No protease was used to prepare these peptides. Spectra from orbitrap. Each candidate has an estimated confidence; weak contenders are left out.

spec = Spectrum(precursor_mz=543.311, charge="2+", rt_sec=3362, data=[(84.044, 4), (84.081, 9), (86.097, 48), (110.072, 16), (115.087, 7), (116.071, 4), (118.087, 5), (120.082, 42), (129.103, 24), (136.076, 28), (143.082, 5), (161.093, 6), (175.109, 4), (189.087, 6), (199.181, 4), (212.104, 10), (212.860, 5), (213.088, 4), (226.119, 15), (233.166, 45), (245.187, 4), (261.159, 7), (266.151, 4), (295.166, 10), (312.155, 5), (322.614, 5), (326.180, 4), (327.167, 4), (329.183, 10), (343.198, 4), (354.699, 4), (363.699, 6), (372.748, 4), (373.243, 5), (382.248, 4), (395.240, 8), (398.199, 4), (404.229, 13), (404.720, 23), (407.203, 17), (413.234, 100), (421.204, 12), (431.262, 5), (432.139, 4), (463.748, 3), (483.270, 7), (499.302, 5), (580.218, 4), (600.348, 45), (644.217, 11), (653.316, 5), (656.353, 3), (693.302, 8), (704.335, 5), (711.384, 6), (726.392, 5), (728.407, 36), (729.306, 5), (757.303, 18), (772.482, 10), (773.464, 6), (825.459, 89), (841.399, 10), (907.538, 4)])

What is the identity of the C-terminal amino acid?
Valine [V].

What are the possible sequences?
FLPQTRPAGV
How sure: 0.99

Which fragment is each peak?
84.04 is imm(Q-NH3), 86.10 is imm(L/I), 118.09 is y1, 120.08 is imm(F), 175.11 is y2, 226.12 is PQ internal, 233.17 is a2, 261.16 is b2, 327.17 is PQT internal, 343.20 is y4, 363.70 is b6-NH3++, 404.23 is y8-H2O++, 404.72 is y8-NH3++, 413.23 is y8++, 483.27 is PQTR internal, 499.30 is y5, 600.35 is y6, 711.38 is y7-NH3, 726.39 is b6-NH3, 728.41 is y7, 825.46 is y8

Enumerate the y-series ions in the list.
y1, y2, y4, y5, y6, y7 and y8.

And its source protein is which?
Delta-like protein 3 (DLL3, Q9NYJ7), residues 20 to 29.

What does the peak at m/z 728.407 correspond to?
That's y7 at m/z 728.407, in other words the last 7 residues (QTRPAGV), charge 1+.